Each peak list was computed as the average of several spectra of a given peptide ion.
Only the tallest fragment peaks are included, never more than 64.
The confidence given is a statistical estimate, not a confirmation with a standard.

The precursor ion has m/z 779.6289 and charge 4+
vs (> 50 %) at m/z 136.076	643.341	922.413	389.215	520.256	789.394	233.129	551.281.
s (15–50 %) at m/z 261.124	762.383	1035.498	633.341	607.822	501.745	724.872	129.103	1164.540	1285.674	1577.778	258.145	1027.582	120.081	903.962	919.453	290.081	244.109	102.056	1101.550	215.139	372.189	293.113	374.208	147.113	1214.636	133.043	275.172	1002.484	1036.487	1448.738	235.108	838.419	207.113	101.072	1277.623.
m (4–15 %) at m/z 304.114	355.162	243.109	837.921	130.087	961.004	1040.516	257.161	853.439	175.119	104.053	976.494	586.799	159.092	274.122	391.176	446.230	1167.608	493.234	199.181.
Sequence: KLSHTC(+57.02)FQVLAYEPYLELC(+57.02)EIMN(+0.98)QK
Confidence in the match: confident, 99%
Next best: none
Mods: carbamidomethylation on C6, carbamidomethylation on C19 and deamidation on N23
Chemical formula: C139H215N33O42S3
Source protein: 4-aminobutyrate aminotransferase GabT (gabT, P22256)
Protein positions: 72-96
Assignments:
imm(Y)	136.076
b_11²⁺	643.341
b_13²⁺	789.394
b_9²⁺	551.281
y_4²⁺	261.124
b_10²⁺	607.822
b_8²⁺	501.745
b_12²⁺	724.872
y_1-H2O	129.103
b_11	1285.674
b_13	1577.778
y_2-NH3	258.145
imm(F)	120.081
b_15²⁺	919.453
int C(+57.02)E	290.081
imm(E)	102.056
b_9	1101.550
y_3-H2O	372.189
int YE	293.113
int PYL	374.208
y_1	147.113
b_10	1214.636
imm(C(cam))	133.043
y_2	275.172
b_8	1002.484
y_8	1036.487
b_12	1448.738
int AY	235.108
b_14²⁺ 13C	838.419
int AY-CO	207.113
imm(Q)	101.072
b_14²⁺	837.921
y_1-NH3	130.087
b_17²⁺	1040.516
y_2-H2O	257.161
imm(M)	104.053
int LC(+57.02)	274.122
b_8-NH3²⁺	493.234

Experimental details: The biological material was derived from Escherichia coli. Frag. method: HCD.